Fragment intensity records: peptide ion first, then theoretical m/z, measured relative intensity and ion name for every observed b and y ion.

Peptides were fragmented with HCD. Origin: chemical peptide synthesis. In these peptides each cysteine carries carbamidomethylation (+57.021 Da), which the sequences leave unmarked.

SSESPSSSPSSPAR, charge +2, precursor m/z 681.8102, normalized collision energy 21
175.0713 13 b2
175.1190 3 y1
304.1139 17 b3
343.2088 17 y3
391.1460 63 b4
430.2408 5 y4
486.7409 80 y10++
488.1987 4 b5
517.2729 3 y5
530.2569 46 y11++
575.2308 7 b6
594.7782 20 y12++
614.3256 61 y6
638.2942 4 y13++
662.2628 12 b7
701.3577 28 y7
749.2948 25 b8
788.3897 12 y8
846.3476 1 b9
875.4218 10 y9
933.3796 2 b10
972.4745 100 y10
1020.4116 7 b11
1059.5065 20 y11
1188.5491 4 y12

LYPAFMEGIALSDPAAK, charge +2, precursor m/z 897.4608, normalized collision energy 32
147.1128 7 y1
218.1499 11 y2
277.1547 11 b2
289.1870 3 y3
374.2074 4 b3
386.2398 100 y4
445.2445 2 b4
501.2667 11 y5
588.2988 22 y6
592.3130 4 b5
701.3828 20 y7
723.3535 2 b6
759.3871 20 y15++
772.4199 45 y8
840.9187 3 y16++
885.5040 11 y9
909.4175 3 b8
942.5255 44 y10
1071.5681 33 y11
1202.6085 26 y12
1349.6770 20 y13
1420.7141 7 y14
1517.7668 17 y15

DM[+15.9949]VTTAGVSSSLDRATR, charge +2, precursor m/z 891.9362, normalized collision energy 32
175.1190 53 y1
263.0696 47 b2
347.2037 24 y3
362.1380 18 b3
453.2436 6 y8++
463.1857 12 b4
503.3049 94 y4
574.8046 12 y11++
610.3231 29 y12++
660.8469 29 y13++
711.3708 29 y14++
760.9050 24 y15++
834.4227 100 y16++
992.5120 18 y9
1148.6018 12 y11
1219.6389 12 y12
1608.7534 6 b16

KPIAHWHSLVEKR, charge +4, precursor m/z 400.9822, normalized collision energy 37
175.1190 100 y1
226.1550 5 b2
266.1661 3 y4++
303.2139 84 y2
322.7081 2 y5++
339.2391 3 b3
352.1979 1 y8+++
366.2242 2 y6++
397.8842 2 y9+++
410.2762 6 b4
421.5633 2 y10+++
432.2565 47 y3
434.7536 12 y7++
435.7403 4 b7++
479.2563 6 b8++
527.7933 8 y8++
531.3250 46 y4
547.3351 5 b5
596.3227 12 y9++
631.8412 8 y10++
644.4090 26 y5
688.3833 63 y11++
731.4410 67 y6
868.4999 50 y7
1054.5792 28 y8

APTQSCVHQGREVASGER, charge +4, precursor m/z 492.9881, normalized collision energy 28
169.0972 12 b2
175.1190 6 y1
361.1830 2 y3
409.2059 7 y11+++
448.2150 5 y4
451.2106 3 b12+++
480.7465 14 y9++
484.2334 5 b13+++
495.5723 4 y13+++
519.2521 5 y5
524.5829 37 y14+++
544.7758 27 y10++
555.9302 4 b16+++
567.2692 25 y15+++
598.9445 4 b17+++
600.9517 100 y16+++
613.3052 31 y11++
633.3026 33 y17+++
662.8395 9 y12++
742.8548 12 y13++
786.3708 56 y14++
850.4001 7 y15++
900.9240 4 y16++

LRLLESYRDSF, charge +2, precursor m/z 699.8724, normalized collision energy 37
166.0863 28 y1
253.1183 21 y2
270.1924 33 b2
383.2765 9 b3
496.3606 16 b4
516.3035 33 b8++
524.2463 7 y4
573.8170 90 b9++
617.3329 24 b10++
625.4032 51 b5
643.3304 12 y10++
687.3097 7 y5
712.4352 37 b6
774.3417 54 y6
875.4985 22 b7
903.3843 42 y7
1016.4683 46 y8
1129.5524 100 y9

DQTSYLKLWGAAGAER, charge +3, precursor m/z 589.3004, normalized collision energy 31
175.1190 11 y1
244.0928 54 b2
252.1323 4 y5++
304.1616 2 y2
345.1405 11 b3
375.1987 6 y3
432.2201 36 y4
503.2572 38 y5
529.7907 22 y10++
574.2944 21 y6
586.3328 15 y11++
631.3158 100 y7
632.3220 22 b11++
667.8644 8 y12++
708.3199 2 b6
711.3804 23 y13++
761.9042 46 y14++
817.3951 85 y8
930.4792 59 y9
949.4989 12 b8
1058.5741 17 y10
1171.6582 5 y11

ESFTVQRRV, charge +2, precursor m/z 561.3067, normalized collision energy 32
118.0863 5 y1
217.0819 18 b2
274.1874 12 y2
364.1503 7 b3
379.7352 8 y6++
453.2694 12 y7++
465.1980 6 b4
496.7854 80 y8++
502.7672 100 b8++
657.4155 5 y5
758.4631 6 y6
848.4261 7 b7

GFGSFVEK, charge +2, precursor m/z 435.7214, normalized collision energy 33
147.1128 25 y1
205.0972 18 b2
262.1186 3 b3
276.1554 30 y2
375.2238 18 y3
522.2922 11 y4
609.3243 12 y5
666.3457 100 y6
813.4141 1 y7

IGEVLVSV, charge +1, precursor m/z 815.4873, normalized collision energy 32
171.1128 9 b2
205.1183 11 y2
300.1554 48 b3
304.1867 2 y3
399.2238 100 b4
417.2708 2 y4
512.3079 39 b5
611.3763 8 b6
698.4083 2 b7

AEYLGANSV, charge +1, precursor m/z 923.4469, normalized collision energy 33
201.0870 78 b2
205.1183 10 y2
319.1612 9 y3
364.1503 100 b3
477.2344 5 b4
534.2559 16 b5
605.2930 10 b6
719.3359 2 b7
723.3672 2 y7
806.3679 3 b8

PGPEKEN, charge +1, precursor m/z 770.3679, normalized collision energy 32
155.0815 30 b2
381.1768 100 b4
390.1983 54 y3
509.2718 90 b5
519.2409 20 y4
616.2937 63 y5
638.3144 55 b6
673.3151 46 y6